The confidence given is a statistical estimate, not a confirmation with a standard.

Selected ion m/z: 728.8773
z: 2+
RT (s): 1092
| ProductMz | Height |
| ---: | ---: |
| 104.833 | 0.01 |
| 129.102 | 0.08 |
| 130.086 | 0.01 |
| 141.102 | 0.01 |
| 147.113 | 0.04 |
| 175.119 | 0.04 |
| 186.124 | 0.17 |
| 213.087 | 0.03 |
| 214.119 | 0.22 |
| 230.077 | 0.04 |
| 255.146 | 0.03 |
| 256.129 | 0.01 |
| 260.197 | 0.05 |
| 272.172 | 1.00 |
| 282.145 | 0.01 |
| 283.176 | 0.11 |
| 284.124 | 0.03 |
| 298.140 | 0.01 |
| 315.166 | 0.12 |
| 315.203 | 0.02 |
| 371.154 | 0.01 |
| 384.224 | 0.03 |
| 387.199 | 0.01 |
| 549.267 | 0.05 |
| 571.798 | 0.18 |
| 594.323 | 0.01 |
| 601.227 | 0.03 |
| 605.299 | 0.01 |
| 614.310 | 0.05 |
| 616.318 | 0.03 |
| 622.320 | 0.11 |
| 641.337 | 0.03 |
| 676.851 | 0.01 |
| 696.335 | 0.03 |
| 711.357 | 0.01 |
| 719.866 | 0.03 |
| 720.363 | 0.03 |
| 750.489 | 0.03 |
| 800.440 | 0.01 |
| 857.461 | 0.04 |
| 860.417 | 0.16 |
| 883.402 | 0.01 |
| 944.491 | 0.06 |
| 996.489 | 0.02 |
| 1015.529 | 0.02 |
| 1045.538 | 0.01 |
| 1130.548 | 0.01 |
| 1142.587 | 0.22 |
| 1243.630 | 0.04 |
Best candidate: NVTPGKPVDC[Carbamidomethyl]EIK - 99%
Mods: carbamidomethylation on C10 | Chemical formula: C62H105N17O21S | Intensity explained: 52% | Backbone bonds with an ion: 7 of 12 | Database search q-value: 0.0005 | Protein: Aconitate hydratase, mitochondrial (PSYICH_LOCUS15597, A0A9P0GMS2) | Protein positions: 737-749 | Precursor neutral mass: 1455.740 Da
Peak annotations: y1-H2O = 129.102; y1-NH3 = 130.086; y1 = 147.113; a2 = 186.124; b2 = 214.119; TPG internal = 256.129; y2 = 260.197; PGK internal = 283.176; b3-NH3 = 298.140; b3 = 315.166; TPGK internal = 384.224; y4 = 549.267; y10++ = 571.798; PGKPVD internal = 594.323; PVDC[Carbamidomethyl]E internal = 601.227; y11++ = 622.320; precursor-H2O++ = 719.866; precursor-NH3++ = 720.363; y7 = 860.417; y9 = 1045.538; y10 = 1142.587; y11 = 1243.630

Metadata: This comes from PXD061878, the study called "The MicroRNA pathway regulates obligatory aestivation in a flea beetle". Sample origin: Psylliodes chrysocephalus. The sample: material: whole body, adult females (pool of 4). The digest was prepared with trypsin. Fragmentation was carried out by HCD, with Q Exactive as the instrument.